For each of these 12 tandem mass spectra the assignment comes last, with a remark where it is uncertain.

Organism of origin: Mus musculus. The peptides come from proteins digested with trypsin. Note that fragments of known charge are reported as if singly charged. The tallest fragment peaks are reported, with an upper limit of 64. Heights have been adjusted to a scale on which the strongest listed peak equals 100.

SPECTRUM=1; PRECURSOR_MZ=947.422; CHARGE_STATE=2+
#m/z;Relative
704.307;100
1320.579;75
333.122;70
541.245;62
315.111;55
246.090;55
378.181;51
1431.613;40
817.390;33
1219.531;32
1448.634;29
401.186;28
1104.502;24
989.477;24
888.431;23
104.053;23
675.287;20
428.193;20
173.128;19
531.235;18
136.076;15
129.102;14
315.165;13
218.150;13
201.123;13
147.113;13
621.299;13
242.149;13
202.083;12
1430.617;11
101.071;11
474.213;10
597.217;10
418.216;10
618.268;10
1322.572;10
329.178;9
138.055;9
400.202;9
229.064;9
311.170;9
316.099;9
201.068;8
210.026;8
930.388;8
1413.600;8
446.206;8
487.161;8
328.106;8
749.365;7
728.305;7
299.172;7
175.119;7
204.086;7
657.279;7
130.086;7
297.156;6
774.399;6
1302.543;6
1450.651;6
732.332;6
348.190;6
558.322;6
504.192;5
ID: MNSLQTDDTAIYYC(cam)AK (0.75)
Explained peaks:
ion	m/z
imm Q	101.071
imm M	104.053
y(1)-H2O	129.102
y(1)-NH3	130.086
imm Y	136.076
y(1)	147.113
y(2)-NH3	201.123
NS internal	202.083
y(2)	218.150
b(2)-NH3	229.064
LQ internal	242.149
b(2)	246.090
NSL-H2O internal	297.156
b(3)-H2O	315.111
NSL internal	315.165
b(3)-NH3	316.099
b(3)	333.122
AIY internal	348.190
y(3)	378.181
b(4)-H2O	428.193
b(4)	446.206
YYC(cam) internal	487.161
y(4)	541.245
y(5)	704.307
y(6)	817.390
y(7)	888.431
y(8)	989.477
y(9)	1104.502
y(10)	1219.531
y(11)	1320.579
y(12)-H2O	1430.617
y(12)-NH3	1431.613
y(12)	1448.634

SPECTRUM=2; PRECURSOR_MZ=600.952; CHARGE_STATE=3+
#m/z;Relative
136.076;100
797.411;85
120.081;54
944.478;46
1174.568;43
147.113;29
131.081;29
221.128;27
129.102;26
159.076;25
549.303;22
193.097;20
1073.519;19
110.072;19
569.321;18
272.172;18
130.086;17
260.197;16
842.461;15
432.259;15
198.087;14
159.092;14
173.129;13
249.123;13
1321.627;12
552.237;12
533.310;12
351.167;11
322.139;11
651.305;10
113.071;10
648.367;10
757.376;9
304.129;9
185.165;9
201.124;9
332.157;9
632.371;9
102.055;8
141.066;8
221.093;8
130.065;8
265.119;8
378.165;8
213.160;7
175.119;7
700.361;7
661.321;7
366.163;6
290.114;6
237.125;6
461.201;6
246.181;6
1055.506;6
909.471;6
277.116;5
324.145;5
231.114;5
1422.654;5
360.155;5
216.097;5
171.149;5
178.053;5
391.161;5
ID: ASGYTFTN(-nh3)YLMHWVK (0.70)
Explained peaks:
ion	m/z
imm H	110.072
imm F	120.081
y(1)-H2O	129.102
y(1)-NH3	130.086
a(2)	131.081
imm Y	136.076
b(2)-H2O	141.066
y(1)	147.113
b(2)	159.076
imm W	159.092
GY-CO internal	193.097
b(3)-H2O	198.087
b(3)	216.097
GY internal	221.093
TF-CO internal	221.128
TF-H2O internal	231.114
YT-CO internal	237.125
y(2)	246.181
TF internal	249.123
YT internal	265.119
GYT-H2O internal	304.129
GYT internal	322.139
HW internal	324.145
y(3)	432.259
y(4)	569.321
y(10)(2+)	661.321
y(5)	700.361
y(8)	1073.519
y(9)	1174.568
y(10)	1321.627

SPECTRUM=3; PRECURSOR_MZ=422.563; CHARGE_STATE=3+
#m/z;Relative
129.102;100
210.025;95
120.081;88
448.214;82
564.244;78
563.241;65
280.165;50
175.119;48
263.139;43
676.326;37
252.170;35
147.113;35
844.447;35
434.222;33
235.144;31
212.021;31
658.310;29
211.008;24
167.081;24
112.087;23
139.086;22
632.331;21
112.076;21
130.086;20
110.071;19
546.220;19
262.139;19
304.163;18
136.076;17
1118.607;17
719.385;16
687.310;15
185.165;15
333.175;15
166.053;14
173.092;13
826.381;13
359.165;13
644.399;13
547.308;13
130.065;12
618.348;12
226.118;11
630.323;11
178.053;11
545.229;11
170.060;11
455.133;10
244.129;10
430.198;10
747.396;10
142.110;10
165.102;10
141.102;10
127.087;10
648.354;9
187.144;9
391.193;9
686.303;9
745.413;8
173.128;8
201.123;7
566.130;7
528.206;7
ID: FK(fo)DKATLTADK (0.50); FKDK(fo)ATLTADK (0.35)
Explained peaks, taking the likeliest candidate:
ion	m/z
imm F	120.081
y(1)-H2O	129.102
y(1)-NH3	130.086
y(1)	147.113
y(2)-H2O	244.129
y(2)	262.139
b(2)	304.163
y(3)	333.175
a(3)	391.193
y(4)	434.222
y(5)	547.308
y(6)	648.354
y(10)	1118.607

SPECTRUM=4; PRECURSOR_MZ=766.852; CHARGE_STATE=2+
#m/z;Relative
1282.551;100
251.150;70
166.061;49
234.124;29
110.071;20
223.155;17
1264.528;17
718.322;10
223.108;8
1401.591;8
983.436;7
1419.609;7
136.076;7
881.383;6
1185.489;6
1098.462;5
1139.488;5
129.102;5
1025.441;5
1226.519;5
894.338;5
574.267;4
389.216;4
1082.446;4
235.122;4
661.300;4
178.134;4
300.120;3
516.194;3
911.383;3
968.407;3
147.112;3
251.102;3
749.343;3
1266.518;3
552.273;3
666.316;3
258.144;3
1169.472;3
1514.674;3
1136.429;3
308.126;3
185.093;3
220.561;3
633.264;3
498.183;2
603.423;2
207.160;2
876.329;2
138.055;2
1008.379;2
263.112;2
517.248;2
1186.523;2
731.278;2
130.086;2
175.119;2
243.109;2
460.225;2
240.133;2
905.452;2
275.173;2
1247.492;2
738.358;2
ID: no confident match

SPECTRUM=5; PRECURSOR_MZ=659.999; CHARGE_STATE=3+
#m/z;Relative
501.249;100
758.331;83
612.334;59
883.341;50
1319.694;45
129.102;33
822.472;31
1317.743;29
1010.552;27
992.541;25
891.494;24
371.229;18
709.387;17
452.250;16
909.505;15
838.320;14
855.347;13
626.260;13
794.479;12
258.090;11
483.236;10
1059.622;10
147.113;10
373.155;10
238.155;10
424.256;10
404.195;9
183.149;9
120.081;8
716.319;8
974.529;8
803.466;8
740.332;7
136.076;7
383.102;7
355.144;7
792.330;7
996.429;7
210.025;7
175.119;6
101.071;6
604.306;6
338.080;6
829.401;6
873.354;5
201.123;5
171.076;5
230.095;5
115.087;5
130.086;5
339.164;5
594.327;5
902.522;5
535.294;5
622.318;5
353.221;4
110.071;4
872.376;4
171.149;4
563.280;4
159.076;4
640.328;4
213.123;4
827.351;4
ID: KLEPSGPISTIN(-nh3)PC(cam)PPC(cam)K (0.75)
Explained peaks:
ion	m/z
y(1)-H2O	129.102
y(1)-NH3	130.086
y(1)	147.113
IS internal	201.123
PC(cam)-CO internal	230.095
PC(cam) internal	258.090
PSGP internal	339.164
b(3)-H2O	353.221
PC(cam)P internal	355.144
b(3)	371.229
y(3)	404.195
PSGPI internal	452.250
y(4)-H2O	483.236
y(4)	501.249
b(6)-H2O	594.327
b(6)	612.334
b(7)	709.387
y(6)	758.331
a(8)	794.479
b(8)	822.472
y(7)-NH3	838.320
y(7)	855.347
b(9)-H2O	891.494
b(9)	909.505
b(10)-H2O	992.541
b(10)	1010.552

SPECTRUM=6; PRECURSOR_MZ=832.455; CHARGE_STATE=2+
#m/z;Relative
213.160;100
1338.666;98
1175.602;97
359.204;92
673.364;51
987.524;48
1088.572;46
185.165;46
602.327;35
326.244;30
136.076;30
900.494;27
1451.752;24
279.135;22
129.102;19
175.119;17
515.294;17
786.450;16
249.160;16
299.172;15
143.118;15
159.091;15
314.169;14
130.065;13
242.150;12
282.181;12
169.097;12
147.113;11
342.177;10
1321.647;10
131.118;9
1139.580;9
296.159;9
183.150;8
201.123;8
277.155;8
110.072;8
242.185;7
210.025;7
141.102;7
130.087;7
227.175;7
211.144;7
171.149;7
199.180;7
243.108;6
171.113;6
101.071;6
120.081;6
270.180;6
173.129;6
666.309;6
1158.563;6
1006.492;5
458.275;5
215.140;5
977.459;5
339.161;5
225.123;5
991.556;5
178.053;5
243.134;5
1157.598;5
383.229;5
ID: LLVYSTSNLASGVPSR (0.75)
Explained peaks:
ion	m/z
imm Y	136.076
y(1)	175.119
LV-CO internal	185.165
a(2)	199.180
LV internal	213.160
b(2)	227.175
NLA internal	299.172
b(3)	326.244
y(3)-NH3	342.177
y(3)	359.204
y(4)	458.275
y(5)	515.294
y(6)	602.327
y(7)	673.364
y(8)	786.450
y(9)	900.494
y(10)	987.524
b(9)	991.556
y(11)	1088.572
y(12)-H2O	1157.598
y(12)	1175.602
y(13)-NH3	1321.647
y(13)	1338.666

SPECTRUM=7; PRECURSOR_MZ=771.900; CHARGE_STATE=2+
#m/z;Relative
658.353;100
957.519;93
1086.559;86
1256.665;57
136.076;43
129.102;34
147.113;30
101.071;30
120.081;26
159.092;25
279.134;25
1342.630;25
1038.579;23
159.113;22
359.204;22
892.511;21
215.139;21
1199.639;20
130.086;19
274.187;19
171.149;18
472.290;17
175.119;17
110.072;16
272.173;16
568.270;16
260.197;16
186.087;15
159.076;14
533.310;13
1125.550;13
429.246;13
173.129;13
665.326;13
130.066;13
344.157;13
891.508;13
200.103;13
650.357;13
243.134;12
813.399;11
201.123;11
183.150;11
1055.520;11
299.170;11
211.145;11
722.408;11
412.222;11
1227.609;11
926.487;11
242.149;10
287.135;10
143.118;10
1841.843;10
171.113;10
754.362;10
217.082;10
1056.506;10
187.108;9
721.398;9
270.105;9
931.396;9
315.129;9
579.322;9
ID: TGQGLEWIGEISPR (0.75)
Explained peaks:
ion	m/z
imm Q	101.071
GL-CO internal	143.118
b(2)	159.076
imm W	159.092
GL internal	171.113
IS-CO internal	173.129
y(1)	175.119
GQ internal	186.087
IS internal	201.123
LE-CO internal	215.139
LE internal	243.134
b(3)-NH3	270.105
y(2)	272.173
b(3)	287.135
QGL internal	299.170
b(4)	344.157
y(3)	359.204
y(4)	472.290
b(6)-H2O	568.270
y(6)	658.353
y(8)	957.519
y(9)	1086.559
y(10)	1199.639
y(11)	1256.665

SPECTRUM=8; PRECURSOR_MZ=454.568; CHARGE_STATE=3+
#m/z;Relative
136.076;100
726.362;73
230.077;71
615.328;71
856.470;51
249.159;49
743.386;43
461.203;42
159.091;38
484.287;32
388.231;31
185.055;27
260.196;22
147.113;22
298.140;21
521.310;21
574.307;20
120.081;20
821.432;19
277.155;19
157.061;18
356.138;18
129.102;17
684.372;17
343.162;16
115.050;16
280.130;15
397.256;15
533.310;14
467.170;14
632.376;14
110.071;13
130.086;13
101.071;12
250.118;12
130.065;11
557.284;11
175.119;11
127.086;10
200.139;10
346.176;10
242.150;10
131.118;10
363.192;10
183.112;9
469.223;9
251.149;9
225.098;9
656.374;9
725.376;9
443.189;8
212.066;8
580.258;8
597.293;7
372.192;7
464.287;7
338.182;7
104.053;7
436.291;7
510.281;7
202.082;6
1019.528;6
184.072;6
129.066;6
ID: NN(deam)LYLQMSHLK (0.70); N(deam)NLYLQMSHLK (0.30)
Explained peaks, taking the likeliest candidate:
ion	m/z
imm Q	101.071
imm M	104.053
imm H	110.071
y(1)-H2O	129.102
y(1)-NH3	130.086
imm Y	136.076
y(1)	147.113
a(2)	202.082
b(2)-H2O	212.066
SH internal	225.098
b(2)	230.077
LQ internal	242.150
LY-CO internal	249.159
HL internal	251.149
y(2)	260.196
LY internal	277.155
SHL internal	338.182
b(3)	343.162
MSH internal	356.138
y(6)-H2O(2+)	363.192
y(3)	397.256
MSHL internal	469.223
y(4)	484.287
y(5)	615.328
y(6)-H2O	725.376
y(6)-NH3	726.362
y(6)	743.386
y(7)	856.470
y(8)	1019.528

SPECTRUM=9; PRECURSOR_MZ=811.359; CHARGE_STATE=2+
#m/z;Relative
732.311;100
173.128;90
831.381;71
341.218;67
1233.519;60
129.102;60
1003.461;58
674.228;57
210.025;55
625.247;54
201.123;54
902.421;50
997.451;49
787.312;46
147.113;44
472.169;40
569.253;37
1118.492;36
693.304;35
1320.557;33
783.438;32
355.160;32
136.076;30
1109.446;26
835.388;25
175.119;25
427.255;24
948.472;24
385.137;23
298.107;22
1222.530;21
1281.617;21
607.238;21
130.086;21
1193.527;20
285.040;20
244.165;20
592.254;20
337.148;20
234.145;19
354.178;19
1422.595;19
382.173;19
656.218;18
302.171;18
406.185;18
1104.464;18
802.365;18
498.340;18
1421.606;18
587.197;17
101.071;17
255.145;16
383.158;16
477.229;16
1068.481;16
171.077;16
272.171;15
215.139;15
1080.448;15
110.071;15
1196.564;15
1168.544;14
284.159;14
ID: no peptide assigned

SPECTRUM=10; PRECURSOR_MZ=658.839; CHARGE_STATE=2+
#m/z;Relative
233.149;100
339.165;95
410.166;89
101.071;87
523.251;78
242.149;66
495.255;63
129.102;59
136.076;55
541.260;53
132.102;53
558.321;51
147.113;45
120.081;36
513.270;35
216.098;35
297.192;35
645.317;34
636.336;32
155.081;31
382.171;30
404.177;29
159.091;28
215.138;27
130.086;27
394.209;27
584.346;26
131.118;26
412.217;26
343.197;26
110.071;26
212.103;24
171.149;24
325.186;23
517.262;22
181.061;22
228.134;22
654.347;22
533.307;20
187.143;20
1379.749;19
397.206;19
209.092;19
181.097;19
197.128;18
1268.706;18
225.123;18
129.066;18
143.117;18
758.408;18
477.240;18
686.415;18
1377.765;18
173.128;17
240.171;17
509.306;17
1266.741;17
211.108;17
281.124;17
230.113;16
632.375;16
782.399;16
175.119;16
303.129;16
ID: ESGPGILQSSQTL (0.90)
Modifications: none | Matched intensity: 37% | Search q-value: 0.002 | Termini: one end was not made by the enzyme | Order taken from the database: E1-I6, S9-Q11
Explained peaks:
ion	m/z
imm Q	101.071
y(1)	132.102
GPG internal	212.103
y(2)-H2O	215.138
y(2)	233.149
QSS internal	303.129
GPGI internal	325.186
y(3)-H2O	343.197
SSQT internal	404.177
b(5)-H2O	410.166
PGILQ internal	509.306
y(5)-H2O	517.262
b(6)-H2O	523.251
b(6)	541.260
b(7)-H2O	636.336
y(6)-H2O	645.317
b(7)	654.347
y(7)-H2O	758.408
b(8)	782.399

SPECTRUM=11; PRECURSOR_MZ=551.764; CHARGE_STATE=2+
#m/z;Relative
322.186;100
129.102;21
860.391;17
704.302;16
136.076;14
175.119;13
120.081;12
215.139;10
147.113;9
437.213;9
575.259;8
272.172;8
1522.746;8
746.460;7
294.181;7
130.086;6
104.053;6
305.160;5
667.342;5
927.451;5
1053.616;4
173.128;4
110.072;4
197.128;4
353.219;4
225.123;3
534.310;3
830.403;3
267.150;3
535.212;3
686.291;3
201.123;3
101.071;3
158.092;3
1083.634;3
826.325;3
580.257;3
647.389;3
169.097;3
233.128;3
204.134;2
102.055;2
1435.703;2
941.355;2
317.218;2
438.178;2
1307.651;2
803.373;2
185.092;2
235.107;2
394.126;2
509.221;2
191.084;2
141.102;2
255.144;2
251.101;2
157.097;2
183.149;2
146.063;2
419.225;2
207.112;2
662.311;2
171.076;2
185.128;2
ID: ELGVEC(pam)EPR (0.75)
Explained peaks:
ion	m/z
a(1)	102.055
y(1)-NH3	158.092
y(1)	175.119
a(2)	215.139
b(2)-H2O	225.123
y(2)-NH3	255.144
y(2)	272.172
y(4)	575.259
y(5)-H2O	686.291
y(5)	704.302
y(6)	803.373
y(7)	860.391

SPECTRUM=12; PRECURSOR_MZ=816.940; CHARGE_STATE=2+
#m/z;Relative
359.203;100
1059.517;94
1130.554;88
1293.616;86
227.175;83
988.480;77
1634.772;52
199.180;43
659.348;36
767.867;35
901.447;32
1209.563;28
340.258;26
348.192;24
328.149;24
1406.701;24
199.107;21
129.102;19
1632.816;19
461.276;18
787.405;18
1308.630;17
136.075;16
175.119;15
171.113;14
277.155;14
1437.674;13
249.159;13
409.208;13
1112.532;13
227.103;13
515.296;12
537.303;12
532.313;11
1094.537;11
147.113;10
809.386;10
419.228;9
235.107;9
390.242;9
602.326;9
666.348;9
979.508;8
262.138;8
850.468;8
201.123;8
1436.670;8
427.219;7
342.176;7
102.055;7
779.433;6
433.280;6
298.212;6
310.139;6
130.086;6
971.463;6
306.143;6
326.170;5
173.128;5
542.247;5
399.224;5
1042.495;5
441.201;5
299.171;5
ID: LLIYAASNQGSGVP(ox)AR (0.75)
Explained peaks:
ion	m/z
imm Y	136.075
y(1)	175.119
a(2)	199.180
b(2)	227.175
YA internal	235.107
IY-CO internal	249.159
IY internal	277.155
YAA internal	306.143
b(3)	340.258
y(3)-NH3	342.176
IYA internal	348.192
y(3)	359.203
IYAA internal	419.228
LIYA internal	461.276
y(5)	515.296
y(6)	602.326
y(7)	659.348
y(8)	787.405
y(9)	901.447
y(10)	988.480
y(11)-NH3	1042.495
y(11)	1059.517
y(12)	1130.554
y(13)	1293.616
y(14)	1406.701